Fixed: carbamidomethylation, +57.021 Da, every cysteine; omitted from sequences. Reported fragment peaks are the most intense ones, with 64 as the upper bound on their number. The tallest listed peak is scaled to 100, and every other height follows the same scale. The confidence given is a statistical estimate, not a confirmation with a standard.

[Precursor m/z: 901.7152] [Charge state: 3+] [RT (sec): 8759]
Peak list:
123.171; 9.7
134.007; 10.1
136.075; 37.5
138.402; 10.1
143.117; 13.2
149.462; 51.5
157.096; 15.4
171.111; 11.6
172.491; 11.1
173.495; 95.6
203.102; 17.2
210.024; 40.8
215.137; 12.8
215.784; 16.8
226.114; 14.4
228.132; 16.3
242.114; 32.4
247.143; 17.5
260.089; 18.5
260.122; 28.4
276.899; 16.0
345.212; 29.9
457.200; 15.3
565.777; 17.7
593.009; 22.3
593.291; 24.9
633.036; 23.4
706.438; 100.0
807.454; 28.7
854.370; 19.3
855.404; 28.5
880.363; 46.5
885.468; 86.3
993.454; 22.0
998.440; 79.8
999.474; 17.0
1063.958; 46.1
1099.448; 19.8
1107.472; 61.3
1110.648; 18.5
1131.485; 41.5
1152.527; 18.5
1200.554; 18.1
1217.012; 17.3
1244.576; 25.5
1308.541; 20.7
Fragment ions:
998.440 y18²⁺
1107.472 y20²⁺
880.363 y8
1063.958 y19²⁺
855.404 y15²⁺
593.291 y5
993.454 y9
260.089 GDS internal
157.096 b2
Proposed sequence: VGDSMSMGNDFDVFAHIGN[+0.9840]DTSETR
Estimated confidence: 85%
Modifications: deamidation on N19; Elemental formula: C111H167N31O44S2; Calculated mass: 2702.1225 Da; Bonds covered: 8 of 24; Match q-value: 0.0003; From protein: Protein-glutamine gamma-glutamyltransferase 2 (Tgm2, P21981); Location: 479-503; Protein's organism: Mus musculus; Measured neutral mass: 2702.124 Da; Residues the ladder does not order: V1-G2, D3-M5, G8-D10, F11-H16, G18-D20, T21-R25

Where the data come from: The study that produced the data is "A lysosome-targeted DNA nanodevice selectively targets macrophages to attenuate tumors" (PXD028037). Taxon: Mus musculus. The protein sample was treated with trypsin for digestion. Spectra from Orbitrap Fusion Lumos, fragmentation method HCD.